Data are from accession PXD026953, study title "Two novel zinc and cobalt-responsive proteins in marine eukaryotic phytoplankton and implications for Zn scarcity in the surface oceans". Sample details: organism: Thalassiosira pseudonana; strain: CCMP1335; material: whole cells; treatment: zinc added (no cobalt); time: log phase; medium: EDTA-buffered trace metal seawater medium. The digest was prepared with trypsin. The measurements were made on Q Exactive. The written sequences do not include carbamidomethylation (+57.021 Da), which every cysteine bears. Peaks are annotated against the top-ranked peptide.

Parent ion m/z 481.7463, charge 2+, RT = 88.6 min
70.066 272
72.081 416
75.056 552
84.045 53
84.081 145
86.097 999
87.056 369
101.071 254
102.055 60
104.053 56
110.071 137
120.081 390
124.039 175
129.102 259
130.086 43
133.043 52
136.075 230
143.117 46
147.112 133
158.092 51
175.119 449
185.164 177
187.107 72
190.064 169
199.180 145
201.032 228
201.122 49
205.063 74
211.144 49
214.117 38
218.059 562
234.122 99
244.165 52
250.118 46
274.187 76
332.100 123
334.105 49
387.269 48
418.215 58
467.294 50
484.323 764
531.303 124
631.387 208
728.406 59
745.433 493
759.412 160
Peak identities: y1 +R = 175.12; y2 +V = 274.19; y3 +I = 387.27; y4 +P = 484.32; y5 +F = 631.39; y6 +N = 745.43; b2 +GC = 218.06; b3 +N = 332.10; y1-NH3 = 158.09; y4-NH3 = 467.29; y6-NH3 = 728.41; a2 = 190.06; internal PI = 211.14; immonium P = 70.07; immonium V = 72.08; immonium L/I = 86.10; immonium N = 87.06; immonium F = 120.08; immonium C(cam) = 133.04
Best candidate: GCNFPIVR - secure, 99%
Share of listed intensity explained: 61%
Protein: Heat shock protein belonging to the HSP70 family (HSP70_1, B8BQL0)
Protein positions: 462-469
Neutral mass: 961.478 Da